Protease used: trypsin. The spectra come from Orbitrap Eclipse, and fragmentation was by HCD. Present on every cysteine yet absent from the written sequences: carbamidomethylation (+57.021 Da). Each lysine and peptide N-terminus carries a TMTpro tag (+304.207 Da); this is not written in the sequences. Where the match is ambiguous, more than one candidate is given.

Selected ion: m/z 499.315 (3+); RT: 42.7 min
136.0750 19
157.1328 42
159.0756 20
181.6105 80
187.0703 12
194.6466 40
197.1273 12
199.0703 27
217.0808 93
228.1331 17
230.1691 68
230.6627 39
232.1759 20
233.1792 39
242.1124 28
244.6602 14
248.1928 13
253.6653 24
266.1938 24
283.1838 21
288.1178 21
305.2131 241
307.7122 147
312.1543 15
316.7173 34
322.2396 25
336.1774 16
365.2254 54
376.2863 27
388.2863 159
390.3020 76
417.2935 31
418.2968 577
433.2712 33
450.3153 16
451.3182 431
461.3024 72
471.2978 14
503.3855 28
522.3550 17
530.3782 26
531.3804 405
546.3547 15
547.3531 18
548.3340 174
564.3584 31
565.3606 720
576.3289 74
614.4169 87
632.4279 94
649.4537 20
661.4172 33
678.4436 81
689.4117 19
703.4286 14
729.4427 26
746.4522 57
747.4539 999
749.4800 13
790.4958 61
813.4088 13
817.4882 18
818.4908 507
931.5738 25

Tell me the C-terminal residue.
K (lysine).

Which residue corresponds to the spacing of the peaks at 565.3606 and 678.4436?
Peak-to-peak difference 113.0830; matches leucine or isoleucine (L/I), residue mass 113.0841.

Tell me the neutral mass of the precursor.
Subtract 1.00728 from the m/z and multiply the result by 3: 1494.923 Da.

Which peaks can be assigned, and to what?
[(159.0756, "int. DA-CO"), (187.0703, "int. DA"), (199.0703, "int. TD-H2O"), (217.0808, "int. TD"), (228.1331, "int. LN"), (283.1838, "y2²⁺"), (288.1178, "int. TDA"), (305.2131, "intact tag"), (390.3020, "a1"), (418.2968, "b1"), (451.3182, "y1"), (503.3855, "a2"), (531.3804, "b2"), (547.3531, "y2-H2O"), (548.3340, "y2-NH3"), (565.3606, "y2"), (614.4169, "b3-H2O"), (632.4279, "b3"), (661.4172, "y3-NH3"), (678.4436, "y3"), (729.4427, "b4-H2O"), (747.4539, "b4"), (749.4800, "y4"), (790.4958, "a5"), (818.4908, "b5"), (931.5738, "b6")]

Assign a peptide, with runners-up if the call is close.
LITDALNK (firm)

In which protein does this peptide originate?
cGMP-dependent protein kinase 2 (PRKG2, Q13237), residues 158 to 165.

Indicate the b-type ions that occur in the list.
b1, b2, b3, b4, b5 and b6.

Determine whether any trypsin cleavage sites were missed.
Count: 0.